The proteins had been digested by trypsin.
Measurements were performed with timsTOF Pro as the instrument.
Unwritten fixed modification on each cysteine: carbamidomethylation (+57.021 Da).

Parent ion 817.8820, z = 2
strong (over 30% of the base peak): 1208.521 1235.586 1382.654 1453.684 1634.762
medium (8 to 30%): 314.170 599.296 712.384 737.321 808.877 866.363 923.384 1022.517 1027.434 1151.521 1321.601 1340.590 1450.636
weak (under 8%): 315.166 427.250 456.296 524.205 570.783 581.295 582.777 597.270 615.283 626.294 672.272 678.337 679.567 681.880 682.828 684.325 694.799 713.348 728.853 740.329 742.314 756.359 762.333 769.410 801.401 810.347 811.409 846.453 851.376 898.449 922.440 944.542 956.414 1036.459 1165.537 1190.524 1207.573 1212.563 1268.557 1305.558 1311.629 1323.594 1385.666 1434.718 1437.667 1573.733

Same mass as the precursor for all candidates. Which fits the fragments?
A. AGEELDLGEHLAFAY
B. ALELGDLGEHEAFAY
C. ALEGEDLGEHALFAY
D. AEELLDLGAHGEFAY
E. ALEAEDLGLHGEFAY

Best fit: B

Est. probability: 0.99
Peaks accounted for:
b3 314.170
b4 427.250
b6-H2O 581.295
b11(2+) 582.777
b6 599.296
b13-H2O(2+) 682.828
b7 712.384
y6 737.321
b8 769.410
precursor-H2O(2+) 808.877
y7 866.363
b9 898.449
y8 923.384
y9 1036.459
y11 1208.521
b12 1235.586
y12 1321.601
b13 1382.654
y13 1450.636
b14 1453.684
precursor 1634.762